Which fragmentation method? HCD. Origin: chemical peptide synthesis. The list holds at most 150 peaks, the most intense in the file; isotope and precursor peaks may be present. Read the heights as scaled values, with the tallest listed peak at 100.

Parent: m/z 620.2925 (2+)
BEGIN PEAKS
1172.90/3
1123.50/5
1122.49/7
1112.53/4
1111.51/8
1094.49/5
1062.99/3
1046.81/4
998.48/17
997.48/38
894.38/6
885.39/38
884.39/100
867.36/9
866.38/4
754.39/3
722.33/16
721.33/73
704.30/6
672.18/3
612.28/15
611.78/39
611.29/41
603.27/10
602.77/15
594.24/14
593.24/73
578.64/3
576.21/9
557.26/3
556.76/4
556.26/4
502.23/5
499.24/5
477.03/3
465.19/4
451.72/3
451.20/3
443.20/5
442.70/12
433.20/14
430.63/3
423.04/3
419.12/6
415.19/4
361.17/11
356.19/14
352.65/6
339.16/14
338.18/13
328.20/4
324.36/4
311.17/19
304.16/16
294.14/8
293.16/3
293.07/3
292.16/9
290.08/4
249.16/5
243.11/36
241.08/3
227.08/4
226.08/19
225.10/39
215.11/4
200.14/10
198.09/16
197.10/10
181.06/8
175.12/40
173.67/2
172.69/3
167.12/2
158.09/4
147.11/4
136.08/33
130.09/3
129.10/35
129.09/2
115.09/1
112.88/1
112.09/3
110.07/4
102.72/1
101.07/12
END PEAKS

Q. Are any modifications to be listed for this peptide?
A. Yes, record carbamidomethylation on C6.

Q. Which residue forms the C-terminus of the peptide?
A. R (arginine).

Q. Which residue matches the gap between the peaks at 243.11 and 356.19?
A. With a residue mass of 113.08, leucine or isoleucine (L/I) matches the gap of 113.08.

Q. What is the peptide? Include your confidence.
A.
1. QNIYKC(+57.02)EER, very strong, 99%

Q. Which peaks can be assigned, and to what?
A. 175.12 y1, 304.16 y2, 433.20 y3, 593.24 y4, 721.33 y5, 361.17 y5++, 884.39 y6, 442.70 y6++, 997.48 y7, 499.24 y7++, 1111.51 y8, 556.26 y8++, 243.11 b2, 356.19 b3, 158.09 y1-NH3, 415.19 y3-H2O, 576.21 y4-NH3, 704.30 y5-NH3, 352.65 y5-NH3++, 866.38 y6-H2O, 867.36 y6-NH3, 1094.49 y8-NH3, 225.10 b2-H2O, 226.08 b2-NH3, 338.18 b3-H2O, 339.16 b3-NH3, 502.23 b4-NH3, 101.07 a1, 215.11 a2, 328.20 a3, 611.29 prec-H2O++, 290.08 internal C(+57.02)E, 292.16 internal YK, 112.09 imm R-NH3, 136.08 imm Y, 227.08 b2-NH3 isotope, 443.20 y6++ isotope, 556.76 y8++ isotope, 557.26 y8++ 2nd isotope, 594.24 y4 isotope, 611.78 prec-H2O++ isotope, 722.33 y5 isotope, 885.39 y6 isotope, 998.48 y7 isotope

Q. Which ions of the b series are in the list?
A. b2 and b3.